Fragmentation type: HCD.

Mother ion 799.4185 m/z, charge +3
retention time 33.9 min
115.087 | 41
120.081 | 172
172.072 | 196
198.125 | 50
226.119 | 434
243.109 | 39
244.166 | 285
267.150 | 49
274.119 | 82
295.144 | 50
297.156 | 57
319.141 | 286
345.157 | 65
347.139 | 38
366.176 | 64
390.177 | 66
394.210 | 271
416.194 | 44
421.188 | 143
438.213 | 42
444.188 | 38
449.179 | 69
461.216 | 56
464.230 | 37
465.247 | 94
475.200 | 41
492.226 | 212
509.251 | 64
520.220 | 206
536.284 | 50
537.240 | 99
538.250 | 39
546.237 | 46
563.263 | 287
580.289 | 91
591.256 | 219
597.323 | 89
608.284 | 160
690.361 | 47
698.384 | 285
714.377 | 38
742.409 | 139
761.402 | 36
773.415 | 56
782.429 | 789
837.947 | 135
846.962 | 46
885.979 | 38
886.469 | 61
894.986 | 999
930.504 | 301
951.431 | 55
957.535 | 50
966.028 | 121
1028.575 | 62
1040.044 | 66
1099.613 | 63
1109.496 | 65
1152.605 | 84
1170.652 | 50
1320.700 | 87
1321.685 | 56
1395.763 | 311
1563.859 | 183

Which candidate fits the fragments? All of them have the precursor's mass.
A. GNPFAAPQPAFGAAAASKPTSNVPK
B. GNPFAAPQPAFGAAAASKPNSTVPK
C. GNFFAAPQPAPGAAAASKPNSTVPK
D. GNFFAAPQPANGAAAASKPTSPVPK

C: GNFFAAPQPAPGAAAASKPNSTVPK. b and y ion matches: 8 for A, 8 for B, 16 for C and 12 for D.

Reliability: 0.99
Fragment annotation: 120.08 -> imm(F) | 172.07 -> b2 | 198.13 -> PQ-CO internal | 226.12 -> PQ internal | 244.17 -> y2 | 267.15 -> FF-CO internal | 295.14 -> FF internal | 297.16 -> APQ internal | 319.14 -> b3 | 394.21 -> APQP internal | 449.18 -> b4-NH3 | 465.25 -> PAPGAA internal | 520.22 -> b5-NH3 | 580.29 -> a6 | 591.26 -> b6-NH3 | 608.28 -> b6 | 698.38 -> y15^2 | 742.41 -> y7 | 782.43 -> y17^2 | 837.95 -> y18-NH3^2 | 885.98 -> y19-H2O^2 | 886.47 -> y19-NH3^2 | 894.99 -> y19^2 | 930.50 -> y20^2 | 957.54 -> y9 | 966.03 -> y21^2 | 1028.58 -> y10 | 1099.61 -> y11 | 1170.65 -> y12 | 1395.76 -> y15 | 1563.86 -> y17